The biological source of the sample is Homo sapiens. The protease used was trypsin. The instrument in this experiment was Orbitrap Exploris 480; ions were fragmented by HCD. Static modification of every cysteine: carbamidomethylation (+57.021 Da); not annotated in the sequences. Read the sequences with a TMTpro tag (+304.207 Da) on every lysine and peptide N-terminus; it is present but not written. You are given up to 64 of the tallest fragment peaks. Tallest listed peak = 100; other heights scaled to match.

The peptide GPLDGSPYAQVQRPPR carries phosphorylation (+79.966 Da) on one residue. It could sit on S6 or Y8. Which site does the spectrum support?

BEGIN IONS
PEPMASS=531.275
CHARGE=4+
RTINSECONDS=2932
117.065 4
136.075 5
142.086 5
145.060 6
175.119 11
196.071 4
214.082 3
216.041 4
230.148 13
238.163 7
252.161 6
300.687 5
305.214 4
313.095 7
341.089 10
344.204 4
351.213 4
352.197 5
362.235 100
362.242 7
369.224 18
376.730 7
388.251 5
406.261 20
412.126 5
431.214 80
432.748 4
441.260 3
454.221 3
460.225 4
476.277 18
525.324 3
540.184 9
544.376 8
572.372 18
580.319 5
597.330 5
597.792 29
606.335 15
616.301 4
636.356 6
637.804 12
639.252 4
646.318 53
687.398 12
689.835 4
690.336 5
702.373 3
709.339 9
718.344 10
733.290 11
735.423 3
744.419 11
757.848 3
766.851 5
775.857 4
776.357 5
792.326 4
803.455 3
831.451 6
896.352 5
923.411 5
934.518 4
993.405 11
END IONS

Modification site Y8, peptide GPLDGSPY(ph)AQVQRPPR. ion(s): y10+++ at 431.214, y9++ at 597.792 and y10++ at 646.318 | fits: Y8 | does not fit: S6.

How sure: 99%
Ion assignments: 117.065 GS-CO internal | 136.075 Y immonium | 145.060 GS internal | 175.119 y1 | 216.041 Y(ph) immonium | 305.214 whole tag | 313.095 PY(ph)-CO internal | 341.089 PY(ph) internal | 351.213 y3-H2O | 352.197 y3-NH3 | 362.235 b1 | 369.224 y3 | 376.730 y6++ | 412.126 PY(ph)A internal | 431.214 y10+++ | 460.225 y11+++ | 476.277 y8++ | 525.324 y4 | 540.184 PY(ph)AQ internal | 544.376 a3 | 572.372 b3 | 597.792 y9++ | 636.356 y5-NH3 | 637.804 y10-NH3++ | 639.252 PY(ph)AQV internal | 646.318 y10++ | 687.398 b4 | 689.835 y11++ | 690.336 y11++ iso1 | 709.339 y12-H2O++ | 718.344 y12++ | 735.423 y6-NH3 | 744.419 b5 | 766.851 y13-H2O++ | 775.857 y13++ | 776.357 y13++ iso1 | 803.455 a6 | 831.451 b6 | 934.518 y8-NH3